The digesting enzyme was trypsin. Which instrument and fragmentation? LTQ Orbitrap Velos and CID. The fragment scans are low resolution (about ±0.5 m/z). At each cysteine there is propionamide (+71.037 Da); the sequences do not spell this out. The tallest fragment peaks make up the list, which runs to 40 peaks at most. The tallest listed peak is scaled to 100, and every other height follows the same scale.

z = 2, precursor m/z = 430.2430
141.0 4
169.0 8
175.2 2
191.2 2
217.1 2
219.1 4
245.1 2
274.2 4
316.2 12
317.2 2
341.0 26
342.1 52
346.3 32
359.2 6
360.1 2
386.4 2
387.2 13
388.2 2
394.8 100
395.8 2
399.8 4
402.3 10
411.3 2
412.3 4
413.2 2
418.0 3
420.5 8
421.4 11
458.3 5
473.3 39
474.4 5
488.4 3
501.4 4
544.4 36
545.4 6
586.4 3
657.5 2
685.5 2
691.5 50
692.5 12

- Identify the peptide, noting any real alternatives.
  * APFAAQVR (confidence 99%)

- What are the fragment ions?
  175.2 y1
274.2 y2
402.3 y3
473.3 y4
544.4 y5
691.5 y6
346.3 y6^2+
394.8 y7^2+
169.0 b2
316.2 b3
387.2 b4
458.3 b5
586.4 b6
685.5 b7
141.0 a2
359.2 a4
657.5 a7
421.4 prec-18^2+
388.2 b4 13C
474.4 y4 13C
545.4 y5 13C
692.5 y6 13C

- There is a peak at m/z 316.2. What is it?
  Identity of m/z 316.2: b3 - the first 3 residues (APF), charge 1+.